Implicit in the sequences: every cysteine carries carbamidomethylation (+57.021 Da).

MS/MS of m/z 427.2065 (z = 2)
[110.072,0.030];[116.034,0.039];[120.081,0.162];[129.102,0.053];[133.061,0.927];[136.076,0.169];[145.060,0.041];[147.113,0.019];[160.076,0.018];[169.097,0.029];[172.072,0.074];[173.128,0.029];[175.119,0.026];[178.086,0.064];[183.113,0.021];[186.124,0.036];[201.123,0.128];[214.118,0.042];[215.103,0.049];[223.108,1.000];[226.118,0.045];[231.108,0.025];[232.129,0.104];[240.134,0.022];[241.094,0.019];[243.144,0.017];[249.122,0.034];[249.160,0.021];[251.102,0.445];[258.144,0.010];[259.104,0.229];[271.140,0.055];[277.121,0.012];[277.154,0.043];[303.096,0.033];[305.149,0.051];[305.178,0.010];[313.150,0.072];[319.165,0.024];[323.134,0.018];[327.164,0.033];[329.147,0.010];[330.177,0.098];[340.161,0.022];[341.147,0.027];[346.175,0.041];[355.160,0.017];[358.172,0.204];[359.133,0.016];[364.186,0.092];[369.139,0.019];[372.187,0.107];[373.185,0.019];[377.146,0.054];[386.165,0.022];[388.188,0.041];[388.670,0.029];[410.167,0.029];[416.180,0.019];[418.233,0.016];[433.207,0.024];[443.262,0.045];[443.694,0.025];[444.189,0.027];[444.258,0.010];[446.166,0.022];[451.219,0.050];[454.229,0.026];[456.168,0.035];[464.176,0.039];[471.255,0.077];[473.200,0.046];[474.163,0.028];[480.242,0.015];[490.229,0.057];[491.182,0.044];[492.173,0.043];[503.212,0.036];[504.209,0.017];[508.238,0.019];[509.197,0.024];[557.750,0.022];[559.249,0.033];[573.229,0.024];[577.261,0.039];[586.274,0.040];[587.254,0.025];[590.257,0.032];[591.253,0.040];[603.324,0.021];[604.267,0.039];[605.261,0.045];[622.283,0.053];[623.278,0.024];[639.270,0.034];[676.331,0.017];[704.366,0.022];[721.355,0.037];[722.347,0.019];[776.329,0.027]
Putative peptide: SYISGNVN
Estimated confidence: 98%
Calculated mass: 852.3977 Da
Mass error: +0.8 ppm
Share of listed intensity explained: 67%
Protein match: Nuclear distribution protein nudE-like 1 (NDEL1, Q9GZM8)
Taxon: Homo sapiens
Neutral mass: 852.398 Da
Fragment assignments: 116.034 [y1-NH3]; 133.061 [y1]; 136.076 [imm. Y]; 145.060 [SG internal]; 172.072 [GN internal]; 173.128 [IS-CO internal]; 183.113 [IS-H2O internal]; 201.123 [IS internal]; 214.118 [y2-H2O]; 215.103 [y2-NH3]; 223.108 [a2]; 232.129 [y2]; 240.134 [ISG-H2O internal]; 241.094 [SGN-H2O internal]; 249.160 [YI-CO internal]; 251.102 [b2]; 258.144 [ISG internal]; 259.104 [SGN internal]; 271.140 [GNV internal]; 277.154 [YI internal]; 329.147 [y3-NH3]; 346.175 [y3]; 358.172 [SGNV internal]; 364.186 [b3]; 372.187 [ISGN internal]; 386.165 [y4-NH3]; 433.207 [b4-H2O]; 451.219 [b4]; 473.200 [y5-NH3]; 480.242 [a5]; 490.229 [y5]; 508.238 [b5]; 604.267 [b6-H2O]; 605.261 [b6-NH3]; 622.283 [b6]; 721.355 [b7]

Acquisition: This sample is of Homo sapiens origin. Fragmentation was done with HCD.